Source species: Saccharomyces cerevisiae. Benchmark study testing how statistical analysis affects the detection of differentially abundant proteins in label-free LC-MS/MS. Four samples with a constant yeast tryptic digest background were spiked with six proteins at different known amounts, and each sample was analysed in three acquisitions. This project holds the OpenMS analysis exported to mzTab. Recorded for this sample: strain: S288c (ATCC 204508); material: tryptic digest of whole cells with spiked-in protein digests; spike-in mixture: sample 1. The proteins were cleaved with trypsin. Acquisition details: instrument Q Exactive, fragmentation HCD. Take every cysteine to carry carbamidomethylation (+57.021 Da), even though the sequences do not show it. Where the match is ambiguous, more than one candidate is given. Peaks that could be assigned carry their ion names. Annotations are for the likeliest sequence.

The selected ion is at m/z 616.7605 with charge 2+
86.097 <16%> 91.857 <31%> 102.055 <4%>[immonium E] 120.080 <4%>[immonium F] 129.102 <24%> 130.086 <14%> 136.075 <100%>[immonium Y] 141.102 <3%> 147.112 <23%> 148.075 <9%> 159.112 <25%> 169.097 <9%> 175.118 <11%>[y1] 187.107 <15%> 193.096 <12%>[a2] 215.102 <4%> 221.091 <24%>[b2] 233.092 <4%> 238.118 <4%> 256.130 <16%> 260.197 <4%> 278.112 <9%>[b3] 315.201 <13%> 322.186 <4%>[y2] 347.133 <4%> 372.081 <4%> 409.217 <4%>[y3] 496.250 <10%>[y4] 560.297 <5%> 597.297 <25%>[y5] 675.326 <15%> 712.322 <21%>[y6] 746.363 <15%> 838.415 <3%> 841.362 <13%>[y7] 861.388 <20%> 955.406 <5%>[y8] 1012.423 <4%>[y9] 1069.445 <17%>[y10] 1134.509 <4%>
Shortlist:
1. YGGNEDTSSFR, probability 99%
Mods: none
Calculated monoisotopic mass: 1231.5105 Da
Precursor error: -3.3 ppm
Backbone bonds with an ion: 10 of 10
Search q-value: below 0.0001
Source protein: ATPase histone chaperone YTA7 (YTA7, P40340)
Taxon: Saccharomyces cerevisiae